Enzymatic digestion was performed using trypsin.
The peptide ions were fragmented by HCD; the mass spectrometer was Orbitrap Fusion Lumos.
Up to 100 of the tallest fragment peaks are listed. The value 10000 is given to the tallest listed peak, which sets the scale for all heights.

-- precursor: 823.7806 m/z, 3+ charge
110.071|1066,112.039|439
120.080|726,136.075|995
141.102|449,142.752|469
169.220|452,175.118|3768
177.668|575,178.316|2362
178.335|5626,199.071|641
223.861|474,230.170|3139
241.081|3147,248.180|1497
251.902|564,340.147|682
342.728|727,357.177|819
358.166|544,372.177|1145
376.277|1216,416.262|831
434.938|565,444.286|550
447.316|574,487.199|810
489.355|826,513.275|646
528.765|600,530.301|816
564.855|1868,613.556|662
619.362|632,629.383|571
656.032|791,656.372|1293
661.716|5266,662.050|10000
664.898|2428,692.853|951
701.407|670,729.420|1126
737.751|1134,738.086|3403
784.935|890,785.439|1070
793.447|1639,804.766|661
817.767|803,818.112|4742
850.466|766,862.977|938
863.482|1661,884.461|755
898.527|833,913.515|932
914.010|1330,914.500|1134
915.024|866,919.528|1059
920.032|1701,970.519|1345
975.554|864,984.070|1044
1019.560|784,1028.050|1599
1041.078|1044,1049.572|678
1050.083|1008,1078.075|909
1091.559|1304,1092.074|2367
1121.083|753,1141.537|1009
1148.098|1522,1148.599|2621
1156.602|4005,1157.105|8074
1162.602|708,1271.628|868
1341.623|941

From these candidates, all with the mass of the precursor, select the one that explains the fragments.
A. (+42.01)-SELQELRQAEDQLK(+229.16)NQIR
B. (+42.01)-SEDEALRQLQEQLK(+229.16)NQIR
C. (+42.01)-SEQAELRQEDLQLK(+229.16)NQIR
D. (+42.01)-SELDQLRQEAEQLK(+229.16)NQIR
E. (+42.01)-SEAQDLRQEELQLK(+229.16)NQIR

The answer is D, (+42.01)-SELDQLRQEAEQLK(+229.16)NQIR. The b and y ions that match come to 11 for A, 11 for B, 9 for C, 18 for D and 9 for E.

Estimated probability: 0.99
Peak annotations:
- 175.118: y(1)
- 230.170: cleaved tag
- 241.081: b(2)-H2O
- 357.177: int(LDQ)
- 372.177: b(3)
- 416.262: y(3)
- 444.286: y(5)(2+)
- 487.199: b(4)
- 513.275: y(4)-NH3
- 530.301: y(4)
- 564.855: y(7)(2+)
- 629.383: y(8)(2+)
- 656.372: y(9)-NH3(2+)
- 664.898: y(9)(2+)
- 729.420: y(10)(2+)
- 737.751: y(16)(3+)
- 784.935: y(11)-NH3(2+)
- 785.439: y(11)-NH3(2+) 13C
- 793.447: y(11)(2+)
- 817.767: parent-H2O(3+)
- 818.112: parent-NH3(3+)
- 862.977: y(12)-NH3(2+)
- 863.482: y(12)-NH3(2+) 13C
- 884.461: b(7)
- 919.528: y(13)-NH3(2+)
- 920.032: y(13)-NH3(2+) 13C
- 970.519: b(14)(2+)
- 1041.078: y(15)-NH3(2+)
- 1049.572: y(15)(2+)
- 1091.559: b(16)(2+)
- 1141.537: b(9)
- 1148.098: b(17)(2+)
- 1148.599: b(17)(2+) 13C
- 1341.623: b(11)